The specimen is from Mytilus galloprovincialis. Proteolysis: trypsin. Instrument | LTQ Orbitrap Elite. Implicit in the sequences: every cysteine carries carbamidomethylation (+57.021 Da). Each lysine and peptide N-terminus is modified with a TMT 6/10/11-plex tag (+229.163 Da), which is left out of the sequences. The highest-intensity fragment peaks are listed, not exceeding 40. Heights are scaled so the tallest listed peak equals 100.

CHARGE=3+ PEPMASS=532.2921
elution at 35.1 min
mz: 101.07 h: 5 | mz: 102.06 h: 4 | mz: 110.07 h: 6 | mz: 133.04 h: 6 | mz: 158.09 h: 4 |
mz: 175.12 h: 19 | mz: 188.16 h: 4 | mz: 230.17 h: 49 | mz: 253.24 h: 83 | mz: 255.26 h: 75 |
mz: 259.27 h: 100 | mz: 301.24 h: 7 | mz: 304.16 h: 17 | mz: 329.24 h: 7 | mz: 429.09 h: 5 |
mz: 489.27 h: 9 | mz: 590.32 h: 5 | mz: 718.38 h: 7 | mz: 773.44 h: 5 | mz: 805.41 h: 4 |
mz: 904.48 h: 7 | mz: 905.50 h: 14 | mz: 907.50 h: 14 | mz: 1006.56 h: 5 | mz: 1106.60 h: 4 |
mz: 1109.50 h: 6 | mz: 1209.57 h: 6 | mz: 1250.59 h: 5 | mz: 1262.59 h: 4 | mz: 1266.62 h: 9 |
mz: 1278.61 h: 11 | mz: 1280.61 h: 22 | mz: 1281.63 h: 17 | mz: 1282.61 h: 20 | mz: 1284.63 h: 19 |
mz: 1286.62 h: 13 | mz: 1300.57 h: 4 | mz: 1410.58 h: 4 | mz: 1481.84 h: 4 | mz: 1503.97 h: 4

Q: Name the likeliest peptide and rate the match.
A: VCTQSKEER (99%)

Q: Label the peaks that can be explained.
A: 175.12: y1+ | 304.16: y2+ | 1106.60: y7+ | 329.24: b1+ | 489.27: b2+ | 590.32: b3+ | 718.38: b4+ | 805.41: b5+ | 158.09: y1-NH3+ | 773.44: y4-NH3+ | 301.24: a1+ | 101.07: Imm-Q | 102.06: Imm-E | 133.04: Imm-C(cam) | 230.17: cleaved tag